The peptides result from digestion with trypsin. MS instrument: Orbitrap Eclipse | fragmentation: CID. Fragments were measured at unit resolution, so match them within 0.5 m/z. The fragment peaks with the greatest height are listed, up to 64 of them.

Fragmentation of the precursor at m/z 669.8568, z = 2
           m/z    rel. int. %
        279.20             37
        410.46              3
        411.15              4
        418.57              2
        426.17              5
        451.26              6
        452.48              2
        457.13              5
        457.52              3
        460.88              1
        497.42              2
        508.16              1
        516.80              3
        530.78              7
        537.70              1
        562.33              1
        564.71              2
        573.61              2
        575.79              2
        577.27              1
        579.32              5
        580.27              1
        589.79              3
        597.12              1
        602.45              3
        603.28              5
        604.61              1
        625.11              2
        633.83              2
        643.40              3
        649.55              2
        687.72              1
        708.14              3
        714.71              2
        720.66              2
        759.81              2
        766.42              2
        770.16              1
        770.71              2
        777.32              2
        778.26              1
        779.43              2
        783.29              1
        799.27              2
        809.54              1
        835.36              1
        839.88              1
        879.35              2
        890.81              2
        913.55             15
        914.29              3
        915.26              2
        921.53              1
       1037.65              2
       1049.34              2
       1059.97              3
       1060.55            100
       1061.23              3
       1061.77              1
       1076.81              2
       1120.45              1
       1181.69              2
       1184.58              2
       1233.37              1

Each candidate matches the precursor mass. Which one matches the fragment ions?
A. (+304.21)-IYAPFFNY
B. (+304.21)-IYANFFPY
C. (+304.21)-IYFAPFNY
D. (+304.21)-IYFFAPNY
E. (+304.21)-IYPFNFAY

Answer: B
Matched b and y fragment ions: 4 for A, 9 for B, 3 for C, 2 for D and 2 for E.

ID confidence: 0.98
Peak identities: 279.20 -> y2 | 426.17 -> y3 | 913.55 -> b5 | 1060.55 -> b6